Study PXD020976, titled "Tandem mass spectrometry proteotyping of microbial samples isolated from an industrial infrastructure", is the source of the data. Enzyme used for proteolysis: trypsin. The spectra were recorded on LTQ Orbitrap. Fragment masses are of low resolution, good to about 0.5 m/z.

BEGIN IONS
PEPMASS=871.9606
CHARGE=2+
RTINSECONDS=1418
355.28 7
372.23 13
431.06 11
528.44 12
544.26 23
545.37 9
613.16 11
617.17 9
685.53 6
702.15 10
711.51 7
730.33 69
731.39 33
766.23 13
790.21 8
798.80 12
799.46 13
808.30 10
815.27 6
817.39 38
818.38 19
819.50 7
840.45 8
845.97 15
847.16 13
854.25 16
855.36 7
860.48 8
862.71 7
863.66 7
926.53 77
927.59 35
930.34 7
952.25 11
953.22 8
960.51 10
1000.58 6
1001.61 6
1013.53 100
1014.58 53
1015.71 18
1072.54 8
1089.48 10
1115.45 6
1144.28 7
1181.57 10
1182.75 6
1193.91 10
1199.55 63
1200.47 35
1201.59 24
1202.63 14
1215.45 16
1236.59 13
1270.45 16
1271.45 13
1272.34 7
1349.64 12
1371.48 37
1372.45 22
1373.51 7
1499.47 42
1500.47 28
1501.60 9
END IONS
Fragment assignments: 372.23 is y3 | 528.44 is y5 | 926.53 is y9 | 1013.53 is y10 | 1199.55 is y11 | 1270.45 is y12 | 815.27 is y15^2+ | 544.26 is b5 | 730.33 is b6 | 817.39 is b7 | 1144.28 is b10 | 1215.45 is b11 | 1371.48 is b13 | 1499.47 is b14 | 355.28 is y3-NH3 | 1181.57 is y11-H2O | 799.46 is b7-H2O | 1001.61 is a9 | 545.37 is b5 iso1 | 731.39 is b6 iso1 | 818.38 is b7 iso1 | 927.59 is y9 iso1 | 1014.58 is y10 iso1 | 1182.75 is y11-H2O iso1 | 1200.47 is y11 iso1 | 1271.45 is y12 iso1 | 1372.45 is b13 iso1 | 1500.47 is b14 iso1
Best match: IVFIAWSPDDAGVQPK, probability 0.99
Monoisotopic mass: 1741.9039 Da
Precursor mass error: +1.6 ppm
Bonds covered: 9 of 15
Residues whose order the peaks leave open: V2-I4, P8-D10, G12-V13, P15-K16